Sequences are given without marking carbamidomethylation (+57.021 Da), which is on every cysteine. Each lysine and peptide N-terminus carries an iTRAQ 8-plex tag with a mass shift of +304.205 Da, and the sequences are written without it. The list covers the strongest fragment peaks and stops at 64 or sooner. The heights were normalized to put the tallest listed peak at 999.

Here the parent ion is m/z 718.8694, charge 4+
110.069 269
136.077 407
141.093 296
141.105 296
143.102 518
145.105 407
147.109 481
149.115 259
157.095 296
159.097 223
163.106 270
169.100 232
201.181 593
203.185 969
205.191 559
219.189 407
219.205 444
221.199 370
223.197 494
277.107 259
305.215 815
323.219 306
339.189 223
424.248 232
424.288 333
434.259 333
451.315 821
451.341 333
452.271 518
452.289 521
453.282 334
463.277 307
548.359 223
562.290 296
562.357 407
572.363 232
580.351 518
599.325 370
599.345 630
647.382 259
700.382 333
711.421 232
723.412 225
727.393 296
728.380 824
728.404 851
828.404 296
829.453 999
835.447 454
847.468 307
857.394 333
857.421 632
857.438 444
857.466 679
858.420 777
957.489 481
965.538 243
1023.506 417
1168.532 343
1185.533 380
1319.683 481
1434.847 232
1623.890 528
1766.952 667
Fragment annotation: 424.288: a1, 451.315: y1, 452.289: b1, 562.357: y2-H2O, 580.351: y2, 599.345: b2, 727.393: y3, 728.404: b3, 835.447: y9-H2O++, 857.438: b4, 858.420: y4, 1023.506: y6-CH4SO, 1168.532: b7-NH3, 1623.890: y9-CH4SO
Interpretation: FFEEVNDPAKNDMM(ox)EK
Confidence: 0.95
Backbone bonds with an ion: 8 of 15; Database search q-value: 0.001; Protein match: Very long-chain specific acyl-CoA dehydrogenase, mitochondrial (ACADVL, A0ABI7XNW4); Position in protein: 112-127; Precursor neutral mass: 2871.448 Da

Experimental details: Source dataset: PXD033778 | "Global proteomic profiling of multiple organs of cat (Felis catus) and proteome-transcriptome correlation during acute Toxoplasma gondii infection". The sample derives from Felis catus. Sample conditions: time: 7 days post-infection. For digestion, trypsin was used. Acquisition instrument: TripleTOF 5600.